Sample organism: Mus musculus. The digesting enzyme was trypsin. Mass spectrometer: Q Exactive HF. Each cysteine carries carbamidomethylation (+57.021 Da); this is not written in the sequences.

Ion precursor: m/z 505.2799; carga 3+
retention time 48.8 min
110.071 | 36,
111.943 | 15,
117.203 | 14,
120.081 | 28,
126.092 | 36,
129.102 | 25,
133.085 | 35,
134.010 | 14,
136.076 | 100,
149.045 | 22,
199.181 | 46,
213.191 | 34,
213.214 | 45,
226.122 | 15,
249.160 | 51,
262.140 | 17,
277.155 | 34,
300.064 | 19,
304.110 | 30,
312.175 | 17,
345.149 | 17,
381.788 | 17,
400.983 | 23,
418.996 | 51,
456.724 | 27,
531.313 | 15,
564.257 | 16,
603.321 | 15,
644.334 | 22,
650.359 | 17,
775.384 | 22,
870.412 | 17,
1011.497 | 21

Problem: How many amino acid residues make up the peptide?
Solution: Residues: 12.

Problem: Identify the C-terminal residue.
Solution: Lysine, written K.

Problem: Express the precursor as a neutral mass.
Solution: 1512.818 Da, obtained as 3 × (m/z − 1.00728).

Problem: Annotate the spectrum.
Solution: 110.07 -> imm H, 126.09 -> imm K(ac)-NH3, 129.10 -> y1-H2O, 136.08 -> imm Y, 199.18 -> a2, 262.14 -> y2, 456.72 -> y7 2+, 531.31 -> y4, 644.33 -> y10 2+, 775.38 -> y6

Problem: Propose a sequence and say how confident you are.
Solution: IIYIVHDEVK(+42.01)DK
Confidence: confident
Other contenders: none found

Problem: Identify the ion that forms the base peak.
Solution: The identity of the m/z 136.076 peak is imm Y: the immonium ion of tyrosine.

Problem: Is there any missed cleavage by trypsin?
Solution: Count: 0.

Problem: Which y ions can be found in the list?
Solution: y2, y4, y6, y7 and y10.